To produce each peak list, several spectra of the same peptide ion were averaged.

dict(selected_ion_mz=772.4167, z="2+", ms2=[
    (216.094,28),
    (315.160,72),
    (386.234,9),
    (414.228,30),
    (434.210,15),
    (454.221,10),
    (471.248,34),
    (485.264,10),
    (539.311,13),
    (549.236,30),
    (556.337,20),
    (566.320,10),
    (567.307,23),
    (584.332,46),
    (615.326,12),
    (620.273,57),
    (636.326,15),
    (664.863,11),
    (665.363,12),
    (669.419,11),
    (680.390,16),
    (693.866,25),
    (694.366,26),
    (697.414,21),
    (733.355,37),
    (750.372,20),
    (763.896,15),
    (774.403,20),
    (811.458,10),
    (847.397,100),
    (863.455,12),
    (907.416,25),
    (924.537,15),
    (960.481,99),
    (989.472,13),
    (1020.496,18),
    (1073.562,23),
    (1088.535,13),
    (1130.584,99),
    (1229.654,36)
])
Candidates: {"TNVVGILNLADVC[Carbamidomethyl]R": 0.99}
Calculated mass: 1542.8188 Da; Intensity explained: 81%; Order not fixed by the main ion series: T1-N2, V12-R14
Peak identities:
  216.09 b2
  315.16 b3
  386.23 a4
  414.23 b4
  434.21 y3
  454.22 b5-17
  471.25 b5
  549.24 y4
  556.34 a6
  566.32 b6-18
  567.31 b6-17
  584.33 b6
  615.33 y11^2+
  620.27 y5
  664.86 y12^2+
  665.36 y12^2+ isotope
  669.42 a7
  680.39 b7-17
  697.41 b7
  733.36 y6
  763.90 precursor-17^2+
  811.46 b8
  847.40 y7
  924.54 b9
  960.48 y8
  1073.56 y9
  1130.58 y10
  1229.65 y11

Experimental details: The sample was sourced from Zea mays. For these spectra the fragmentation method was CID.